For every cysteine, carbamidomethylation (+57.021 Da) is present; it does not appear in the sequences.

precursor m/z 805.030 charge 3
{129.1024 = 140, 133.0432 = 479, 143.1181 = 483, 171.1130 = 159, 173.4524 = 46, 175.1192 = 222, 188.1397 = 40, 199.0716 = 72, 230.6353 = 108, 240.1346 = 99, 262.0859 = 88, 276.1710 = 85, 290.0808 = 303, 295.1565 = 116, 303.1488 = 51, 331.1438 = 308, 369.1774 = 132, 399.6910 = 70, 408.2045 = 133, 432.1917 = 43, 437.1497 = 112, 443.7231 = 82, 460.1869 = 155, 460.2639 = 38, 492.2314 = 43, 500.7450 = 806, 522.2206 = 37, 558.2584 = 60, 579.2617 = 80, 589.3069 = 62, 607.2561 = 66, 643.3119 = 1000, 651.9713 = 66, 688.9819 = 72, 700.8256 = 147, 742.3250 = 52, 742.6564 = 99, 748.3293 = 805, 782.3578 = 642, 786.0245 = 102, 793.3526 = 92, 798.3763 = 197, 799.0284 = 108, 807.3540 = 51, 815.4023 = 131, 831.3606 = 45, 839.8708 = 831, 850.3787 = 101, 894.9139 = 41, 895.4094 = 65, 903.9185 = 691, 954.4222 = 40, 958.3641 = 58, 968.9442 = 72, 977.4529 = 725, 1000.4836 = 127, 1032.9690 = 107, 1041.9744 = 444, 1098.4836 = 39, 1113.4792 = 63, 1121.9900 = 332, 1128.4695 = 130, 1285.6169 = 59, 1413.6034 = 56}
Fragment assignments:
imm C(cam)	133.0432
a2	143.1181
b2	171.1130
y1	175.1192
y3^2	230.6353
int(CE-28)	262.0859
int(FK)	276.1710
int(CE)	290.0808
y4^2	295.1565
a3	303.1488
b3	331.1438
y6-17^2	399.6910
y6^2	408.2045
a4	432.1917
int(CEF)	437.1497
y7^2	443.7231
b4	460.1869
y3	460.2639
y8-17^2	492.2314
y8^2	500.7450
int(KDYD)	522.2206
y9^2	558.2584
a5	579.2617
y4	589.3069
b5	607.2561
y11^2	643.3119
y12^2	700.8256
y18^3	748.3293
y13^2	782.3578
y19^3	786.0245
y6-17	798.3763
parent-18^3	799.0284
y6	815.4023
y14-17^2	831.3606
y14^2	839.8708
b7	850.3787
y15-18^2	894.9139
y15-17^2	895.4094
y15^2	903.9185
y16-17^2	968.9442
y16^2	977.4529
y8	1000.4836
y17-18^2	1032.9690
y17^2	1041.9744
y9-17	1098.4836
y18-17^2	1113.4792
y18^2	1121.9900
b9	1128.4695
y11	1285.6169
b12	1413.6034
Top hit: GLCEFKDYDGIDNAPEERER
Est. probability: 0.99
Mods: only the fixed ones
Molecular formula: C101H153N29O38S
Intensity explained: 91%
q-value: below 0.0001
Organism: Sulfurospirillum multivorans
Measured neutral mass: 2412.068 Da
Order not shown by the fragments: G10-I11, P15-E16, R18-E19

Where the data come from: Species in the dataset: Sulfurospirillum multivorans and Sulfurospirillum cavolei NBRC 109482. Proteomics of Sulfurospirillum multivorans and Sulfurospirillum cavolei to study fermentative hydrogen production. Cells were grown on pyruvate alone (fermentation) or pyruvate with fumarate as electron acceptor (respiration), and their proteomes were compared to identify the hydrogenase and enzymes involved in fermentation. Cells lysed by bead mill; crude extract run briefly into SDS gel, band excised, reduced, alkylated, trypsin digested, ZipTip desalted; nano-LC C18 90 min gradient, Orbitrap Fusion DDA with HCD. Protease used: trypsin. Fragmentation was carried out by HCD, with Orbitrap Fusion as the instrument.